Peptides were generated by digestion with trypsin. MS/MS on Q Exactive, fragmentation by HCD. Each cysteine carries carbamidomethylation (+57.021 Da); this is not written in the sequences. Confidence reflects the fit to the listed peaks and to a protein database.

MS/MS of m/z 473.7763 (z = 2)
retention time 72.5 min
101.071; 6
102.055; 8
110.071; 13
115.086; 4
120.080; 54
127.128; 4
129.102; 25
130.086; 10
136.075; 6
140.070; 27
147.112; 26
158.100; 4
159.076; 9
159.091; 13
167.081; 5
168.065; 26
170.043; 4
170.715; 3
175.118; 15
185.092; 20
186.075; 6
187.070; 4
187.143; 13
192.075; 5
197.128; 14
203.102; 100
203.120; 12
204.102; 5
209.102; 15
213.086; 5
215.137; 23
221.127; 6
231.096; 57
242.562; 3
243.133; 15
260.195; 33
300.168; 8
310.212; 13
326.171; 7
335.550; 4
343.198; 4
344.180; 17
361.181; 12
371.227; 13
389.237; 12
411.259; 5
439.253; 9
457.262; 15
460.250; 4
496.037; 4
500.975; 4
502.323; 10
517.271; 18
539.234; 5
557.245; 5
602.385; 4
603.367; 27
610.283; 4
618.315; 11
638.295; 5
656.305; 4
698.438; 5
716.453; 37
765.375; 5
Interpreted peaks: 147.11 y1 | 260.20 y2 | 389.24 y3 | 502.32 y4 | 603.37 y5 | 716.45 y6 | 231.10 b2 | 344.18 b3 | 129.10 y1-H2O | 130.09 y1-NH3 | 371.23 y3-H2O | 698.44 y6-H2O | 213.09 b2-H2O | 326.17 b3-H2O | 203.10 a2 | 187.14 internal LT-CO | 197.13 internal LT-H2O | 215.14 internal LT | 243.13 internal EL | 457.26 internal ELTL | 102.06 imm(E)
Candidates, best first:
1) TELTLELK | 0.60
2) TELTIELK | 0.35